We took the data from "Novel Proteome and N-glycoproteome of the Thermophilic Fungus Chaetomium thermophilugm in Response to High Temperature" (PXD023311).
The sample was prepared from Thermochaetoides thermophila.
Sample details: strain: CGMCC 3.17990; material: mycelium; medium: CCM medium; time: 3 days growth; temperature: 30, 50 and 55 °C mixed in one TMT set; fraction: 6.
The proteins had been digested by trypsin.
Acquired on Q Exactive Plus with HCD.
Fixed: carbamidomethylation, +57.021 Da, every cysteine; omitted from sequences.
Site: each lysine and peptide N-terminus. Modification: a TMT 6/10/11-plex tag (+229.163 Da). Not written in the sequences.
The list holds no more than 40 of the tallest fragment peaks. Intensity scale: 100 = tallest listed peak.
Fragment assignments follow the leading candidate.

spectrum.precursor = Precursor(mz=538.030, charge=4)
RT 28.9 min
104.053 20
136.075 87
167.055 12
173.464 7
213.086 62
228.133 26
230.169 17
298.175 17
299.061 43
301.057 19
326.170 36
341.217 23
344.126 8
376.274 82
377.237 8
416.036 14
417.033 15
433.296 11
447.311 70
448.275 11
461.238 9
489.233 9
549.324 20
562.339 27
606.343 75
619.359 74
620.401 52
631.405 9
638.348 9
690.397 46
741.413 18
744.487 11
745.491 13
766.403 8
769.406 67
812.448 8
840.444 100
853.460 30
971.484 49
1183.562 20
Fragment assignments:
104.053 immonium M
136.075 immonium Y
213.086 int. PD
230.169 intact tag
326.170 int. PDI
344.126 int. MPD
376.274 y1
377.237 b1
447.311 y2
448.275 b2
489.233 int. PDIY
549.324 b3
562.339 y3
606.343 b4
619.359 y4
690.397 y5
741.413 a5
769.406 b5
812.448 a6
840.444 b6
853.460 y6
971.484 b7
1183.562 b9
Matches:
* FATGYAMPDIYAGDAK	99%
Modified residues: only the fixed ones
Calculated mass: 2148.0967 Da
Share of listed intensity explained: 76%
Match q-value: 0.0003
Protein's organism: Chaetomium thermophilum
Observed mass: 2148.091 Da
Stretches of unproven order: P8-D9